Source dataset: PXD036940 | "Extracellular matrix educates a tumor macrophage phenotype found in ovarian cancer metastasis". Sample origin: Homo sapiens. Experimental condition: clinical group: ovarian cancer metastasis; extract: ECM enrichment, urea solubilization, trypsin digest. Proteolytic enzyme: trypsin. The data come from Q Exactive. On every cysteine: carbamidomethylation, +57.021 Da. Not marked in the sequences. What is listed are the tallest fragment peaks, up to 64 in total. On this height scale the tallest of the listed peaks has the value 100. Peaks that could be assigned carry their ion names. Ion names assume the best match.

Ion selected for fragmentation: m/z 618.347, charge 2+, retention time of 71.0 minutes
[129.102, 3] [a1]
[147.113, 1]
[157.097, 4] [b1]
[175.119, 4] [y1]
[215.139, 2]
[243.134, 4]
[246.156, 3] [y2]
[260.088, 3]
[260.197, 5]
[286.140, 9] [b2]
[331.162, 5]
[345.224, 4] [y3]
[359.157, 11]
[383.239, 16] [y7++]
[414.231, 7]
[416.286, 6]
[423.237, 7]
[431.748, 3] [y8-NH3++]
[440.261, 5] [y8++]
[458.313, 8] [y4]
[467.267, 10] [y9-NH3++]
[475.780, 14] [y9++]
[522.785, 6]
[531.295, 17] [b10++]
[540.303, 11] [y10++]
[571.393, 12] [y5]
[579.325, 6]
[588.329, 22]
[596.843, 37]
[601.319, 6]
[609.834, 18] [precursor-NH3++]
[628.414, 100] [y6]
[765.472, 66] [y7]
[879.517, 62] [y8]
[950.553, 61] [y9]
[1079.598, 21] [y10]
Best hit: (+43.01)-LEANHGLLVAR (prob. 90%)
Formula: C53H90N18O16
Backbone bonds with an ion: 10 of 10
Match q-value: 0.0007
From protein: Caveolae-associated protein 3 (CAVIN3, Q969G5)
Location: 109-119
Precursor neutral mass: 1234.679 Da
Order taken from the database: none